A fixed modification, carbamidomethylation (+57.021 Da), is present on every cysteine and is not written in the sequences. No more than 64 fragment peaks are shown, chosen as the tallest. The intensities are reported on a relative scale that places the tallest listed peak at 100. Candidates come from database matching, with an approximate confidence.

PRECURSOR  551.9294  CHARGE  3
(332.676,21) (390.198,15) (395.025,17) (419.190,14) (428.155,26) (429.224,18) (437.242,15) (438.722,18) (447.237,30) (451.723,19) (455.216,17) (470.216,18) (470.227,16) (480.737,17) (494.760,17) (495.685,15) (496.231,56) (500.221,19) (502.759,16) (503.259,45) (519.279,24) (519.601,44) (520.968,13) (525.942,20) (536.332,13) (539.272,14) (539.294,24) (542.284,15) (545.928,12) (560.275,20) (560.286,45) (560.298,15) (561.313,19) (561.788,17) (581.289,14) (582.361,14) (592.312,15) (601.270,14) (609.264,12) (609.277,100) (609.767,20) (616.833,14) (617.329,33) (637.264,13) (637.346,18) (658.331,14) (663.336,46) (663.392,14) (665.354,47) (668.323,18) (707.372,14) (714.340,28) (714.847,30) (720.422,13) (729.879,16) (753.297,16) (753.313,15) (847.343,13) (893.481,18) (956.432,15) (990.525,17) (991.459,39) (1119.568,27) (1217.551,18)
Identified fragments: b4 = 437.24 | y8-H3PO4^2 = 447.24 | y8^2 = 496.23 | precursor-H3PO4^3 = 519.28 | precursor-H2O^3 = 545.93 | y10-H3PO4^2 = 560.29 | b11-H3PO4^2 = 592.31 | y10^2 = 609.28 | y11-H3PO4^2 = 616.83 | y5 = 637.26 | b6 = 663.34 | y12-H3PO4^2 = 665.35 | y6-H3PO4 = 668.32 | y12^2 = 714.34 | y12^2 M+1 = 714.85 | y13-H3PO4^2 = 729.88 | y8-H3PO4 = 893.48 | y8 = 991.46 | y10-H3PO4 = 1119.57 | y10 = 1217.55
What it could be:
1. PEPIPEPKEPS[Phospho]PEK 99%
PTMs: phosphorylation on S11 | Formula: C71H113N16O27P | Matched intensity: 43% | Protein match: Serine/arginine repetitive matrix protein 1 (SRRM1, Q8IYB3) | Taxon: Homo sapiens

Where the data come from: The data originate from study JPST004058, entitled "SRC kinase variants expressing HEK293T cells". The analysed material came from Homo sapiens. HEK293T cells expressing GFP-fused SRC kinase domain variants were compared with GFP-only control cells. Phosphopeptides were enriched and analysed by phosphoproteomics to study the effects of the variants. The proteins underwent trypsin digestion.